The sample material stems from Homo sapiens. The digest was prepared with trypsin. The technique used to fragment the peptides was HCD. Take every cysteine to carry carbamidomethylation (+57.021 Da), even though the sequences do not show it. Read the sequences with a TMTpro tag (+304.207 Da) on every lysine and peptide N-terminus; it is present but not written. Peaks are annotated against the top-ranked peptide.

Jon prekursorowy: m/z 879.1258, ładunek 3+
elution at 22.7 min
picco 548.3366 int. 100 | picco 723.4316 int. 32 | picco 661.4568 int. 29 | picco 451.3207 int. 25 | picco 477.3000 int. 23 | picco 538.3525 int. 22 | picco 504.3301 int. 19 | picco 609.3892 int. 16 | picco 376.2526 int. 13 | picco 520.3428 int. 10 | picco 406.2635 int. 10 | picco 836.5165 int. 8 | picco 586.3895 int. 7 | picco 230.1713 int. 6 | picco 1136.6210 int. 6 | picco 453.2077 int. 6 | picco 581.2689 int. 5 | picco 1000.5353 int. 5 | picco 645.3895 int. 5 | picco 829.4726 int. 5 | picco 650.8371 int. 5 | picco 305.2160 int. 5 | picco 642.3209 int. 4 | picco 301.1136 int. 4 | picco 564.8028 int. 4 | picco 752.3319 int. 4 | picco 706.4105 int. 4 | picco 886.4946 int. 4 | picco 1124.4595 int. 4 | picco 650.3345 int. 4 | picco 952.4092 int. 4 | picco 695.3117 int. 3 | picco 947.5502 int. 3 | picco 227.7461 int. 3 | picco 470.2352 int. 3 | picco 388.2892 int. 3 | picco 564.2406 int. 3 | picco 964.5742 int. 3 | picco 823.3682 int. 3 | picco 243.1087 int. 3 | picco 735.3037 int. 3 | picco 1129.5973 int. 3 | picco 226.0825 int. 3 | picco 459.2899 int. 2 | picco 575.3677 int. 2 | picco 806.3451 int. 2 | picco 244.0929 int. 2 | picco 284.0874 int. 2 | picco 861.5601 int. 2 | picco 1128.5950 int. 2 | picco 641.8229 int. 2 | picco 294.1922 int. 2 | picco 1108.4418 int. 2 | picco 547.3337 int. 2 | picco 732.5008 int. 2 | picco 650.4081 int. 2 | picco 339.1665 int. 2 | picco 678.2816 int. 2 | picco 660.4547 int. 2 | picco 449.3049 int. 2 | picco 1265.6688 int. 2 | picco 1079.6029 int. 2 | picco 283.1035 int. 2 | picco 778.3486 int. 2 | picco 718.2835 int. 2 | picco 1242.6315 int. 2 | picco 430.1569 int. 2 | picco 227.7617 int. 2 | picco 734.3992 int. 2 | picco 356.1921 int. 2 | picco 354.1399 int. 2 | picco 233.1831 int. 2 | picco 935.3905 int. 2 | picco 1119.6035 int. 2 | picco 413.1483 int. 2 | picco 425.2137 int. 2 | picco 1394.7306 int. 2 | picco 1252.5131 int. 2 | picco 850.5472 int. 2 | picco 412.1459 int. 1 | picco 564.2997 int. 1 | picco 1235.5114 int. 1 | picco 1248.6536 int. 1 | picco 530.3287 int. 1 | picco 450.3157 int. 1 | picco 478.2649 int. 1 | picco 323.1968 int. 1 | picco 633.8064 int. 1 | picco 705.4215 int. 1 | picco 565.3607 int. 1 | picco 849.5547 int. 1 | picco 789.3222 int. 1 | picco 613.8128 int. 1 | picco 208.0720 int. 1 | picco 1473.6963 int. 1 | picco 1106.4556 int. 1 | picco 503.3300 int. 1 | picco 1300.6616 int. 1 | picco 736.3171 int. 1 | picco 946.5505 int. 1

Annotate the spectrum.
mz,ion
451.3207,y(1) +K
538.3525,y(2) +S
609.3892,y(3) +A
723.4316,y(4) +N
836.5165,y(5) +I
964.5742,y(6) +Q
1079.6029,y(7) +D
1136.6210,y(8) +G
1265.6688,y(9) +E
406.2635,b(1) +T
477.3000,b(2) +A
548.3366,b(3) +A
645.3895,b(4) +P
829.4726,b(6) +PS
886.4946,b(7) +G
1000.5353,b(8) +N
1128.5950,b(9) +Q
1242.6315,b(10) +N
705.4215,y(4)-H2O
706.4105,y(4)-NH3
947.5502,y(6)-NH3
1119.6035,y(8)-NH3
459.2899,b(2)-H2O
530.3287,b(3)-H2O
449.3049,a(2)
520.3428,a(3)
243.1087,int. NQ
244.0929,int. DQ
301.1136,int. GDQ
339.1665,int. PPSG
356.1921,int. QIN
430.1569,int. EGDQ
453.2077,int. PPSGN
581.2689,int. PPSGNQ
305.2160,whole tag
1129.5973,b(9) isotope

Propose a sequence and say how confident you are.
TAAPPSGNQNGAEGDQINASK, secure

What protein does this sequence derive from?
Heterogeneous nuclear ribonucleoprotein A/B (HNRNPAB, Q99729), residues 43 to 63.